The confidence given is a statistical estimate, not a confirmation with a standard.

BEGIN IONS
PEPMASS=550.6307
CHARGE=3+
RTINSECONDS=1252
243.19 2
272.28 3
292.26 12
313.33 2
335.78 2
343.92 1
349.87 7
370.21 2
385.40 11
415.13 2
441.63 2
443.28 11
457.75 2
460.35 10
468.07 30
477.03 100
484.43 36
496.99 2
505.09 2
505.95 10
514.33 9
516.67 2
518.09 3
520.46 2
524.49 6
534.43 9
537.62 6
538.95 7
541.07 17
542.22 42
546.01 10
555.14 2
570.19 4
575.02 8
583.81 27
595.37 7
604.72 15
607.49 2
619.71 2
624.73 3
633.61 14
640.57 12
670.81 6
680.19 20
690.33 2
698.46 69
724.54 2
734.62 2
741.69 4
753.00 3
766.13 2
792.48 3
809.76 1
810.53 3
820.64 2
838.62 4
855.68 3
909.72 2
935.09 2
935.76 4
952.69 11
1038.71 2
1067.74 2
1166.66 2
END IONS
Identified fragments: y(2) = 272.28; y(3) = 385.40; y(4) = 484.43; y(6) = 640.57; y(7) = 741.69; y(8) = 855.68; y(9) = 952.69; y(9)^2+ = 477.03; y(10)^2+ = 555.14; y(11)^2+ = 604.72; y(12)^2+ = 680.19; b(2) = 292.26; b(3) = 443.28; b(4) = 542.22; b(5) = 698.46; b(5)^2+ = 349.87; b(8)^2+ = 505.95; b(9)^2+ = 534.43; b(10) = 1166.66; b(10)^2+ = 583.81; b(11)^2+ = 633.61; b(12)^3+ = 460.35; y(7)-NH3 = 724.54; y(8)-NH3 = 838.62; y(9)-H2O^2+ = 468.07; y(10)-H2O^2+ = 546.01; b(8)-H2O^2+ = 496.99; b(10)-H2O^2+ = 575.02; a(4) = 514.33
Ranking:
1. KYC[+47.9847]VRPNTGVVLPR (confidence 90%)
Mods: trioxidation on C3 | Calculated monoisotopic mass: 1648.8719 Da | Error: -1.0 ppm | Explained intensity: 82% | Neutral mass: 1648.870 Da

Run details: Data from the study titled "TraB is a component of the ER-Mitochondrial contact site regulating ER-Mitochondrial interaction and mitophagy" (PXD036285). Sample origin: Arabidopsis thaliana. Tandem affinity purification of a tagged ER protein (VAP27-1) from Arabidopsis cell suspension cultures to find interacting proteins, including the mitochondrial TraB family protein. The sample: material: cell suspension culture; strain: PSB-D. Cleaved with trypsin. Mass spectrometer used: LTQ Orbitrap Velos. Fragment m/z values are accurate only to about 0.5.